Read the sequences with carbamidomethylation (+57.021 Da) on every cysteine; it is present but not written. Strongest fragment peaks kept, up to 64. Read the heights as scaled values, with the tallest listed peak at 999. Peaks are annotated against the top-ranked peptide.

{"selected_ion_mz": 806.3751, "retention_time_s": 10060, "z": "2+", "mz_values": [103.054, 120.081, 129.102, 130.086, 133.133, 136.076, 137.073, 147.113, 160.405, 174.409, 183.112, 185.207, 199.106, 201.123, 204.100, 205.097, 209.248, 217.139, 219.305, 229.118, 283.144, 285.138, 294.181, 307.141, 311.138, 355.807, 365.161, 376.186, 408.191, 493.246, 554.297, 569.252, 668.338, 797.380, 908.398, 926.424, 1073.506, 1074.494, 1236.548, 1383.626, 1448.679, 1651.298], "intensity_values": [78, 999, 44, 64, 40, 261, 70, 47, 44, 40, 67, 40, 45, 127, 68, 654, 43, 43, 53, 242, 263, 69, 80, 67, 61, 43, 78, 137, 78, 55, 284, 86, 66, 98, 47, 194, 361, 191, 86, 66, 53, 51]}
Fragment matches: immonium F at 120.081, y1-H2O+ at 129.102, y1-NH3+ at 130.086, immonium Y at 136.076, y1+ at 147.113, a2+ at 201.123, b2+ at 229.118, internal FY-CO at 283.144, y2+ at 294.181, internal FY at 311.138, b3+ at 376.186, internal PYF at 408.191, y4+ at 554.297, y5+ at 668.338, y6+ at 797.380, y7+ at 926.424, y9+ at 1236.548, y10+ at 1383.626
Interpretation: LDFYFEENPYFK (99%)
Modifications: none
Mass error: +3.9 ppm
Share of listed intensity explained: 57%
Bonds covered: 8 of 11
Protein: Uncharacterized protein (LOC112277494, A9TVZ4)
Neutral mass: 1610.736 Da
Residues whose order the peaks leave open: L1-D2, Y4-F5, P9-Y10

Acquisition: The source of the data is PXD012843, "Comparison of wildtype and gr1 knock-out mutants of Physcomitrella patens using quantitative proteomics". Taxon: Physcomitrium patens. The study asks how loss of the plastid/mitochondrial glutathione reductase GR1 affects the moss proteome and redox balance. Wild-type background (redox sensor line) and gr1 knockout protonema were metabolically labelled with 15N and mixed, under low light or after 1 h of high light, with one label swap per light condition. Conditions of this sample: material: protonema; treatment: high light; time: 1 h; mixed genotypes: wild type background (plastid roGFP2 sensor line) and gr1 knockout. Cleavage enzyme: trypsin. Fragmentation by HCD; spectra measured on Q Exactive.